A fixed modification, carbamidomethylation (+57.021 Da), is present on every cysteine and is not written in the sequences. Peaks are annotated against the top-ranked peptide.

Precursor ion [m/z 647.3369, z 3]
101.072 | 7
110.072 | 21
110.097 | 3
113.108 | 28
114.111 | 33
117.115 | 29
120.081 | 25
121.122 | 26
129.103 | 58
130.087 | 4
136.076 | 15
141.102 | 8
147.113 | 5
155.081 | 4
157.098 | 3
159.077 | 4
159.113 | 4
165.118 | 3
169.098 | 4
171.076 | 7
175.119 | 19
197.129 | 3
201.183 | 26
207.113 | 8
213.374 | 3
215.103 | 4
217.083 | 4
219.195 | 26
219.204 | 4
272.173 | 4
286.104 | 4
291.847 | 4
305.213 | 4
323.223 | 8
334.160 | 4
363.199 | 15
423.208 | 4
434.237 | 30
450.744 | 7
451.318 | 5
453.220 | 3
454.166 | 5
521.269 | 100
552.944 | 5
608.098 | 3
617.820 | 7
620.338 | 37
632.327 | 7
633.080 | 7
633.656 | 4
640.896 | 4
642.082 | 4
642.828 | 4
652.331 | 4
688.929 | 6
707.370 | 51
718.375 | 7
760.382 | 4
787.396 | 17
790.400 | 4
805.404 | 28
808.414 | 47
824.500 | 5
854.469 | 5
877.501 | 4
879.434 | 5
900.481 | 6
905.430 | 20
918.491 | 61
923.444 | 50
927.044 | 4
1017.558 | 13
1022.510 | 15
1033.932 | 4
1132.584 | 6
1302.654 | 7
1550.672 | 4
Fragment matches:
immonium Q 101.072
internal-SA 159.077
y1 175.119
internal-VD 215.103
internal-DT 217.083
y3 363.199
y4 434.237
b9-H2O²⁺ 450.744
y9-H2O²⁺ 453.220
y5 521.269
y6 620.338
y7 707.370
b7 718.375
b8-H2O 787.396
y8-H2O 790.400
b8 805.404
y8 808.414
b9-H2O 900.481
y9-H2O 905.430
b9 918.491
y9 923.444
b10 1017.558
y10 1022.510
b11 1132.584
b13-H2O 1302.654
Call: KVSQSTSSLVDTSVSATSR, high, 99%
Modified residues: none
Elemental formula: C78H138N24O33
Calculated mass: 1938.9858 Da
Precursor error: +1.6 ppm
Share of listed intensity explained: 54%
Cleavages seen: 11 of 18
Protein match: Patatin-like phospholipase domain-containing protein 6 (PNPLA6, Q8IY17)
Species: Homo sapiens
Neutral mass: 1938.989 Da

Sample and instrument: The sample material stems from Homo sapiens. Conditions of this sample: material: kidney tissue; method: LC-MS/MS, Q Exactive HF. The protease used was trypsin. The peptide ions were fragmented by HCD.